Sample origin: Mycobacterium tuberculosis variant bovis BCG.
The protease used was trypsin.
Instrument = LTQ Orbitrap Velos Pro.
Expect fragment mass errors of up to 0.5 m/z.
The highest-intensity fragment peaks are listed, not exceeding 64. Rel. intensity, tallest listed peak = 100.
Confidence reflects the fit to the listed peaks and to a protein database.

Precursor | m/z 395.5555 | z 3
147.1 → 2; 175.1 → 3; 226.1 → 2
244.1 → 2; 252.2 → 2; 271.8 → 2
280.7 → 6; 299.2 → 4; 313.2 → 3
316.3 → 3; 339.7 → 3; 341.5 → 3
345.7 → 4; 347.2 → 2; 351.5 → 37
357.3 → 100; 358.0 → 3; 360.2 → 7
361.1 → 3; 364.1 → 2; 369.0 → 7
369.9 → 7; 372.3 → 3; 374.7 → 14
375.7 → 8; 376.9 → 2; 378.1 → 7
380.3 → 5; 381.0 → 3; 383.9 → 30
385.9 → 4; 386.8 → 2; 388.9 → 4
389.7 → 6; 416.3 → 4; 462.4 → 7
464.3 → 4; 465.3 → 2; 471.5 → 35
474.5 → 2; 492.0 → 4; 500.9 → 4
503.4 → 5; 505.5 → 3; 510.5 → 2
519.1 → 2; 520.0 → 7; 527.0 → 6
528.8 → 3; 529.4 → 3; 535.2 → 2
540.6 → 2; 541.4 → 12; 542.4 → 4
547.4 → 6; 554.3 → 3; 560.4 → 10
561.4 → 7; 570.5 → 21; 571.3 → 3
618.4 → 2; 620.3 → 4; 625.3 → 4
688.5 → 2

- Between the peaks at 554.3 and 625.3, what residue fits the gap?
  The gap equals 71.0 and corresponds to alanine (A), which has a residue mass of 71.0.

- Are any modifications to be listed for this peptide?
  No, nothing to report.

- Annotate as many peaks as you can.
  147.1,y1
416.3,y3
503.4,y4
560.4,y5
688.5,y7
471.5,y9^2
357.3,y10^3
244.1,b2
554.3,b5
625.3,b6
372.3,a3

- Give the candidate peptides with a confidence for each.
  - DQRPGAGSLRK	very strong, 99%

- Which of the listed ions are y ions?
  y1, y3, y4, y5, y7, y9 and y10.

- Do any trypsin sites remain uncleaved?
  1 missed, following R10.